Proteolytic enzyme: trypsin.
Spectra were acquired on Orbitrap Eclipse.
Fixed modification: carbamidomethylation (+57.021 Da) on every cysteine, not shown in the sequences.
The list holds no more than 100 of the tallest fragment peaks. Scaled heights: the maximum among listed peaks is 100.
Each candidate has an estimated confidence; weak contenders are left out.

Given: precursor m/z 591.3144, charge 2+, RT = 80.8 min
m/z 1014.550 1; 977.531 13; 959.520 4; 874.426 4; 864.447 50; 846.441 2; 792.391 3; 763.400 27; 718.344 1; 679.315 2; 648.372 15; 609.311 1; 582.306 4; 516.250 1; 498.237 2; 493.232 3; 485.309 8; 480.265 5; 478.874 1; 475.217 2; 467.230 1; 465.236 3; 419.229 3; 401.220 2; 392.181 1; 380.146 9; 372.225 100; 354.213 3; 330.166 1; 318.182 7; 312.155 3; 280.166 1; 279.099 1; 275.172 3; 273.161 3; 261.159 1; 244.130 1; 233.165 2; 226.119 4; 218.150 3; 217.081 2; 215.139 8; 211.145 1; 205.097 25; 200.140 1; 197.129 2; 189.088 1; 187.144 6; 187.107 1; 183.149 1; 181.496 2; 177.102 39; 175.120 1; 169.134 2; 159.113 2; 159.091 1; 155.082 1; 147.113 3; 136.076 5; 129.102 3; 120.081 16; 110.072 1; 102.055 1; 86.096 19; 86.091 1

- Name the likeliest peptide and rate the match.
  GFLTDYIPGAK [99%]

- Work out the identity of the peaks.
  372.23 y4, 864.45 y8, 177.10 a2, 763.40 y7, 205.10 b2, 86.10 imm(L/I), 120.08 imm(F), 648.37 y6, 977.53 y9, 380.15 int(TDY), 485.31 y5, 215.14 int(LT), 318.18 b3, 187.14 int(LT-CO), 136.08 imm(Y), 480.27 y9-H2O²⁺, 959.52 y9-H2O, 226.12 int(PGA), 582.31 precursor-H2O²⁺, 493.23 int(LTDY), 147.11 y1, 419.23 b4, 275.17 y3, 218.15 y2, 129.10 y1-H2O, 354.21 y4-H2O, 312.16 int(LTD-H2O), 792.39 b7-H2O, 197.13 int(LT-H2O), 217.08 int(TD), 679.32 b6-H2O, 401.22 b4-H2O, 846.44 y8-H2O, 233.17 int(FL-CO), 392.18 int(DYI), 279.10 int(DY), 516.25 b5-H2O, 330.17 int(LTD), 183.15 int(IP-CO), 261.16 int(FL), 155.08 int(PG), 211.15 int(IP), 200.14 y2-H2O, 189.09 int(TD-CO)

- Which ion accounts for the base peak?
  m/z 372.225: y4, the last 4 residues (PGAK), charge 1+.

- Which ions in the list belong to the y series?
  y1, y2, y3, y4, y5, y6, y7, y8 and y9.